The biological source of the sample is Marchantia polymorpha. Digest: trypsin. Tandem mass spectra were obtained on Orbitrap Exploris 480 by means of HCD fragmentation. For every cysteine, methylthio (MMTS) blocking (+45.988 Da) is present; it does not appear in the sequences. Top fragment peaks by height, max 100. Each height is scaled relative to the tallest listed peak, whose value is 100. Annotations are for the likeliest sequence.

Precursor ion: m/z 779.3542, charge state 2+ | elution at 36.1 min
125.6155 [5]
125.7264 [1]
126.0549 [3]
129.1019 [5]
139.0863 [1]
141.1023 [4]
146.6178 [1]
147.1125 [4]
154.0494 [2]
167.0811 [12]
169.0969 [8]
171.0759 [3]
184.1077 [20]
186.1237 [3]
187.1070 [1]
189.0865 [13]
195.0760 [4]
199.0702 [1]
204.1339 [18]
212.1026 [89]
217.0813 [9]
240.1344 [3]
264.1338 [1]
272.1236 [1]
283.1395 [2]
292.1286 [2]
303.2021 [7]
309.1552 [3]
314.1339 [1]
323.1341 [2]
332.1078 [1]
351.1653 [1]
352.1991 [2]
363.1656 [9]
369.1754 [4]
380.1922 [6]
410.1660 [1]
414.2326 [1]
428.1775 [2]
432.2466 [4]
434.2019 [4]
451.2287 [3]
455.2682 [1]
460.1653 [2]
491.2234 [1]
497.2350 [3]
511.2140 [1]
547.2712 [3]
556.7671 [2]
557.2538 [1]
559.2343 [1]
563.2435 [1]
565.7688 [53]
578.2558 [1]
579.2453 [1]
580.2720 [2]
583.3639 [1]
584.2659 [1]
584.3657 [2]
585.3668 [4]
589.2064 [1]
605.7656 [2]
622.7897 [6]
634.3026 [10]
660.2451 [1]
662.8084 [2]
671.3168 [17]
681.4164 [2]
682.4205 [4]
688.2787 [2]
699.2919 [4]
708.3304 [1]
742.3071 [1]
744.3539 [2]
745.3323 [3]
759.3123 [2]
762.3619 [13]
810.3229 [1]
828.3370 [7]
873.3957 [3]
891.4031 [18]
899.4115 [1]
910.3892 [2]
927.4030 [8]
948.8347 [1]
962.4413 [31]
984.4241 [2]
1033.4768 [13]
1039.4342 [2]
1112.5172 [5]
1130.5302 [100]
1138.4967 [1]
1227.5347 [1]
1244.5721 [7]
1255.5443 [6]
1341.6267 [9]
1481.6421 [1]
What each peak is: 147.1125 [y1 +K], 204.1339 [y2 +G], 303.2021 [y3 +V], 432.2466 [y4 +E], 547.2712 [y5 +D], 634.3026 [y6 +S], 762.3619 [y7 +Q], 891.4031 [y8 +E], 962.4413 [y9 +A], 1033.4768 [y10 +A], 1130.5302 [y11 +P], 565.7688 [y11++], 1244.5721 [y12 +N], 622.7897 [y12++], 1341.6267 [y13 +P], 671.3168 [y13++], 217.0813 [b2 +SE], 314.1339 [b3 +P], 428.1775 [b4 +N], 129.1019 [y1-H2O], 186.1237 [y2-H2O], 187.1070 [y2-NH3], 414.2326 [y4-H2O], 744.3539 [y7-H2O], 745.3323 [y7-NH3], 873.3957 [y8-H2O], 1112.5172 [y11-H2O], 556.7671 [y11-H2O++], 557.2538 [y11-NH3++], 662.8084 [y13-NH3++], 199.0702 [b2-H2O], 410.1660 [b4-H2O], 578.2558 [b6-H2O], 579.2453 [b6-NH3], 189.0865 [a2], 141.1023 [PA-CO internal], 169.0969 [PA internal], 184.1077 [PN-CO internal], 212.1026 [PN internal], 240.1344 [PAA internal], 272.1236 [AAE internal], 283.1395 [NPA internal], 309.1552 [PNP internal], 332.1078 [SDE internal], 369.1754 [PAAE internal], 380.1922 [PNPA internal], 451.2287 [PNPAA internal], 460.1653 [EQSD internal], 497.2350 [PAAEQ internal], 580.2720 [PNPAAE internal], 584.2659 [PAAEQS internal]
Assignment: SEPNPAAEQSDEVGK (confidence 99%)
Elemental formula: C63H100N18O28
Precursor mass error: -1.0 ppm
Share of listed intensity explained: 81%
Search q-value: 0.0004
Neutral mass: 1556.694 Da